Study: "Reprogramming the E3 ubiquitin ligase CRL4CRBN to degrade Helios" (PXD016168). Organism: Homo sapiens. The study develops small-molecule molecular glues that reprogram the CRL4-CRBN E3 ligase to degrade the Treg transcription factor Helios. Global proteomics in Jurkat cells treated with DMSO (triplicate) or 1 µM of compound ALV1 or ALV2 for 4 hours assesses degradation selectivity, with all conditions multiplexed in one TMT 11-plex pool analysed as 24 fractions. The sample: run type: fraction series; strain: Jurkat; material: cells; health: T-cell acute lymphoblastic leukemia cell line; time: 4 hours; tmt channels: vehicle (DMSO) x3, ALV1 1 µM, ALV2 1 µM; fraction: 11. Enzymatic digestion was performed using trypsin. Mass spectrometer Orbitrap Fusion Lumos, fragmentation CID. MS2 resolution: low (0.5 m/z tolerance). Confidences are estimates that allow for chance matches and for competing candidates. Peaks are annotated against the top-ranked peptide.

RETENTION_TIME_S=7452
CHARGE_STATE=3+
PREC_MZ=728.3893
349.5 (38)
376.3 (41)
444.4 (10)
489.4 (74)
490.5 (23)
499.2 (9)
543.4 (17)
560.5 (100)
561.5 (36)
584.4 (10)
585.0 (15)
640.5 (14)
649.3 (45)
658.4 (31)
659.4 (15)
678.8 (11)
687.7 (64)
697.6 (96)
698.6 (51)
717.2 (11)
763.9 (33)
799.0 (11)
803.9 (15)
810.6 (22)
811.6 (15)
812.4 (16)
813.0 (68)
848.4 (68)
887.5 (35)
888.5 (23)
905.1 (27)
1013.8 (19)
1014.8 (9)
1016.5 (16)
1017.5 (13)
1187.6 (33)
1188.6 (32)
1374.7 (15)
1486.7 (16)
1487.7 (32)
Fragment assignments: 349.5 y4^2+, 376.3 y1, 444.4 b2, 489.4 y2, 490.5 y2 isotope, 499.2 y6^2+, 543.4 b3, 560.5 y3, 561.5 y3 isotope, 584.4 y8^2+, 649.3 y9^2+, 658.4 b4, 659.4 b4 isotope, 687.7 b10^2+, 697.6 y4, 698.6 y4 isotope, 763.9 y11^2+, 810.6 y5, 811.6 y5 isotope, 887.5 b6, 888.5 b6 isotope, 1016.5 b7, 1017.5 b7 isotope, 1187.6 b9, 1486.7 b11
Proposed peptide: [TMT6plex]-DVVDNDEGNWLHAIK[TMT6plex] (confidence 99%)
Modified residues: a TMT 6/10/11-plex tag on the N-terminus and a TMT 6/10/11-plex tag on K15
Monoisotopic mass: 2182.1424 Da
Share of listed intensity explained: 70%
Backbone bonds with an ion: 11 of 14
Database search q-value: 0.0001
Species: Homo sapiens